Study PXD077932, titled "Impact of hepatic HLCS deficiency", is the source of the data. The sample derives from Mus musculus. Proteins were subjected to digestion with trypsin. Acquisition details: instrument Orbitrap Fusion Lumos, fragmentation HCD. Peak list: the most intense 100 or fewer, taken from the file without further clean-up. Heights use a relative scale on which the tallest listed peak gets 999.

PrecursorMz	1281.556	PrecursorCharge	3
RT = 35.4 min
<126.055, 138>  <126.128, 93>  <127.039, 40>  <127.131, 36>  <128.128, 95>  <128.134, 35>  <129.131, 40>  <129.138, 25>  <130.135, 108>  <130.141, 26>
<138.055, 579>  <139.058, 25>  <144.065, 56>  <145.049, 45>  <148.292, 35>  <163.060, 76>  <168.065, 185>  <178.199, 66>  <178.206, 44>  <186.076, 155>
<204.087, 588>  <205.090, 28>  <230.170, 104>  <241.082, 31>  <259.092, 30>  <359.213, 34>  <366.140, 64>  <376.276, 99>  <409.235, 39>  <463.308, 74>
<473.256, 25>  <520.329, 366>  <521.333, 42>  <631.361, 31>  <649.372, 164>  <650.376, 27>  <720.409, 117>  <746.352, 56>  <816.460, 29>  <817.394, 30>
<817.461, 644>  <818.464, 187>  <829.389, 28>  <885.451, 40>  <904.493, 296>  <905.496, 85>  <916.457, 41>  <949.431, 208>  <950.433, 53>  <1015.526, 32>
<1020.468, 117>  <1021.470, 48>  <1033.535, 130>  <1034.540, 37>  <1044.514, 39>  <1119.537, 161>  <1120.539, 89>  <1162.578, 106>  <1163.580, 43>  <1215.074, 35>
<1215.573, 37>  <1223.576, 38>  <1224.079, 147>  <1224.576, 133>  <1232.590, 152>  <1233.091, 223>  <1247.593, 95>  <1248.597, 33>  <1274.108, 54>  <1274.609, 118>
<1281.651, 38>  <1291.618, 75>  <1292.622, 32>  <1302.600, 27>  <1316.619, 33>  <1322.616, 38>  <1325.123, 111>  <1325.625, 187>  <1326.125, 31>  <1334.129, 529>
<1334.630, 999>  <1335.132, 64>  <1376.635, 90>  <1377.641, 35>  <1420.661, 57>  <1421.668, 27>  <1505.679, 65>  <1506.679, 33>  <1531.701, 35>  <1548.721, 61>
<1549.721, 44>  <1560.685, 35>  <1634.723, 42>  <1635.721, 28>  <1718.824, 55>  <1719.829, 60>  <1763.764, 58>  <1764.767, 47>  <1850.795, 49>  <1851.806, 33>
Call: (tmt)-EN(HexNAc2Hex6)GTDAVQEEEESPAEGSK(tmt) (90%)
Monoisotopic mass: 3841.6412 Da | Explained intensity: 74% | Bond coverage: 16 of 18 | Protein: Hypoxia up-regulated protein 1 (Hyou1, Q9JKR6) | Residues: 595-613 | Residues whose order the peaks leave open: G3-D5
Fragment ions: 126.13 [reporter], 127.13 [reporter], 128.13 [reporter], 128.13 [reporter], 129.13 [reporter], 129.14 [reporter], 130.14 [reporter], 130.14 [reporter], 138.06 [HexNAc fragment oxonium], 139.06 [HexNAc fragment oxonium isotope], 144.07 [HexNAc fragment oxonium], 168.07 [HexNAc-2H2O oxonium], 186.08 [HexNAc-H2O oxonium], 204.09 [HexNAc oxonium], 205.09 [HexNAc oxonium isotope], 230.17 [tag ion], 241.08 [internal EE-H2O], 259.09 [internal EE], 359.21 [b1], 366.14 [HexHexNAc oxonium], 376.28 [y1], 409.24 [y6++], 463.31 [y2], 473.26 [b2], 520.33 [y3], 521.33 [y3 isotope], 631.36 [y4-H2O], 649.37 [y4], 650.38 [y4 isotope], 720.41 [y5], 746.35 [b5], 817.39 [b6], 817.46 [y6], 818.46 [y6 isotope], 904.49 [y7], 905.50 [y7 isotope], 916.46 [b7], 1015.53 [y8-H2O], 1033.54 [y8], 1034.54 [y8 isotope], 1044.51 [b8], 1162.58 [y9], 1163.58 [y9 isotope], 1232.59 [Y0++], 1233.09 [Y0++ isotope], 1274.61 [a10], 1291.62 [y10], 1292.62 [y10 isotope], 1302.60 [b10], 1334.13 [Y1++], 1334.63 [Y1++ isotope], 1335.13 [Y1++ 2nd isotope], 1420.66 [y11], 1421.67 [y11 isotope], 1531.70 [y12-NH3], 1548.72 [y12], 1549.72 [y12 isotope], 1560.69 [b12], 1718.82 [y14], 1719.83 [y14 isotope]